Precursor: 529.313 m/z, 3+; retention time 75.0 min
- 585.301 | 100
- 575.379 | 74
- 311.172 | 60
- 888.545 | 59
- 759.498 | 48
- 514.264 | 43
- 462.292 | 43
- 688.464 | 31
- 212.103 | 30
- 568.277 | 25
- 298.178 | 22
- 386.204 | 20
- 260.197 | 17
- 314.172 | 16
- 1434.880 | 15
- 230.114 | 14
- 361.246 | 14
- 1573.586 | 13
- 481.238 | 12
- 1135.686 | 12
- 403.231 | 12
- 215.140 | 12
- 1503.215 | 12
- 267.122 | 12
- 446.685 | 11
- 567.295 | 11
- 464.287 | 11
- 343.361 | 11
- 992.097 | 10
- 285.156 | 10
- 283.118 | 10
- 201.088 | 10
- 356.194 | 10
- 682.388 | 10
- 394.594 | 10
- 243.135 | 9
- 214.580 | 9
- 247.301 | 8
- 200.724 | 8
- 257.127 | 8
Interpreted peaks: y2 at 260.197 | y3 at 361.246 | y4 at 462.292 | y5 at 575.379 | y6 at 688.464 | y7 at 759.498 | y8 at 888.545 | b2 at 230.114 | b4 at 386.204 | b5 at 514.264 | b6 at 585.301 | b2-H2O at 212.103 | b3-H2O at 311.172 | b6-H2O at 567.295 | b6-NH3 at 568.277 | internal EA at 201.088 | internal IT at 215.140 | internal LE at 243.135 | internal GQA at 257.127 | internal VGQ at 285.156 | internal ALE at 314.172 | internal VGQA at 356.194
Peptide call: [Carbamidomethyl]-ATVGQALEAIITTIK
Assignment confidence: likely
Other possibilities: -

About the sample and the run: The origin of the sample is Galleria mellonella. The study asks whether wax worm (Galleria mellonella larva) saliva and its enzymes oxidize and depolymerize polyethylene. Saliva proteins were profiled by shotgun proteomics, and fractions from size exclusion and ion exchange chromatography were analysed to narrow down candidate oxidases. Recorded for this sample: material: saliva; time: larva; medium: beeswax. Digestion enzyme: trypsin. For these measurements the instrument was Q Exactive HF.